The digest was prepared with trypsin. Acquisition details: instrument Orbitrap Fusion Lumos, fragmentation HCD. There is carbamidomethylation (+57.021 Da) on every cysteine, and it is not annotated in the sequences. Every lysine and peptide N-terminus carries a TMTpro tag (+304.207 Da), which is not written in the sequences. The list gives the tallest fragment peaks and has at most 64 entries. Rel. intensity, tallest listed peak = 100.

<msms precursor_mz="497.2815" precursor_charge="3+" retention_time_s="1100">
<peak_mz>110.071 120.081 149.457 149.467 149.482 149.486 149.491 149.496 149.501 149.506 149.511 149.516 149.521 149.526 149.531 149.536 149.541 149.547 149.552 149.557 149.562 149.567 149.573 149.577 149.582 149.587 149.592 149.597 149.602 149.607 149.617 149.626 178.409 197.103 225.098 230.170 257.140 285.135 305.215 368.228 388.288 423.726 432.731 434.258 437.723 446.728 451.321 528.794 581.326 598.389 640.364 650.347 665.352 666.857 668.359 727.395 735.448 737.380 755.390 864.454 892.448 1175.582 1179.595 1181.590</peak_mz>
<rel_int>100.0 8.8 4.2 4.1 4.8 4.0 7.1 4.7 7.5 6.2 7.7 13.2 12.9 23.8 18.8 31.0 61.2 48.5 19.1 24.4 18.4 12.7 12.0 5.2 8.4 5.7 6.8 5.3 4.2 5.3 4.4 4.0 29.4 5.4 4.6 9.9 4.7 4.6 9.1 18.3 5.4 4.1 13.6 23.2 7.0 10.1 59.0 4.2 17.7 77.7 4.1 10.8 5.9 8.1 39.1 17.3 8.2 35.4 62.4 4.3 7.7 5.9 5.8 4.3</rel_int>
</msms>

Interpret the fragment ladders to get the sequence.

Neutral precursor mass: 1488.823 Da, from m/z 497.2815 at charge 3+.

y ions: C-terminus first, starting mass water plus a proton (19.018):
y1 451.321: +432.303 = K(+304.21)
y2 598.389: +147.068 = F
y3 735.448: +137.059 = H
The last y ion falls 754.38 short of MH+, which corresponds to a stretch of undetermined residues

b ions in order from the N-terminus, measured from a proton (1.007):
b1 434.258: +433.251 = E with the terminal +304.21
b2 581.326: +147.068 = F
b3 668.359: +87.033 = S
b4 755.390: +87.031 = S
b5 892.448: +137.058 = H
How far from the last b ion to MH+ minus water? 579.37 = a gap that may be F + K(+304.21) (this step gives no order)

The matching sequence is EFSSHFK, which has a calculated mass of 1488.822 Da.

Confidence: 0.99
Ion assignments: y_1 451.321, y_2 598.389, y_3 735.448, y_3++ 368.228, y_6++ 528.794, b_1 434.258, b_2 581.326, b_3 668.359, b_4 755.390, b_5 892.448, b_5++ 446.728, b_3-H2O 650.347, b_4-H2O 737.380, b_5-H2O++ 437.723, a_3 640.364, a_4 727.395, a_5 864.454, int(SH-CO) 197.103, int(SH) 225.098, int(HF-CO) 257.140, int(HF) 285.135, immonium H 110.071, immonium F 120.081, whole tag 305.215